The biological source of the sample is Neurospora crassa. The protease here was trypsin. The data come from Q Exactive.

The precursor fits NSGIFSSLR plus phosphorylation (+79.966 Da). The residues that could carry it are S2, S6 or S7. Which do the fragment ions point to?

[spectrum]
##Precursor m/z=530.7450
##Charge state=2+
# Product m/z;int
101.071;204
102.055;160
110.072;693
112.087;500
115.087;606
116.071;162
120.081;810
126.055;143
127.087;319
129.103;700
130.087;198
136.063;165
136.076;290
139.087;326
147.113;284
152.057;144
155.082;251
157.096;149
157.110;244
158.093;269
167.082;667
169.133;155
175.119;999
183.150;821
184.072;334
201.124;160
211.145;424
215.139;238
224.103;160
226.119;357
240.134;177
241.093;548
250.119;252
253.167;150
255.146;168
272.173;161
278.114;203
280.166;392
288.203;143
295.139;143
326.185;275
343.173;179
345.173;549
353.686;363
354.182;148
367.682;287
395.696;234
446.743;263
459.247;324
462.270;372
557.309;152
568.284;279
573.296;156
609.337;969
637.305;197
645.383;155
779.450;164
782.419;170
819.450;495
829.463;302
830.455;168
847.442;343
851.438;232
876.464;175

The assignment to S2 agrees with y4 at 462.270, y5 at 609.337 and y7 at 779.450, while the assignment to S6 does not. A fit to y4 at 462.270, y5 at 609.337 and y7 at 779.450 is obtained with S2 and not with S7. Position of the modification: S2. Written out: NS[Phospho]GIFSSLR.

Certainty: secure, 99%
Fragment matches:
y1	175.119
y5	609.337
immonium F	120.081
b3-H3PO4	241.093
immonium R-NH3	112.087
y4	462.270
b2-H3PO4	184.072
y1-NH3	158.093
y1-H2O	157.110
y7	779.450
b4-H3PO4	354.182
y2	288.203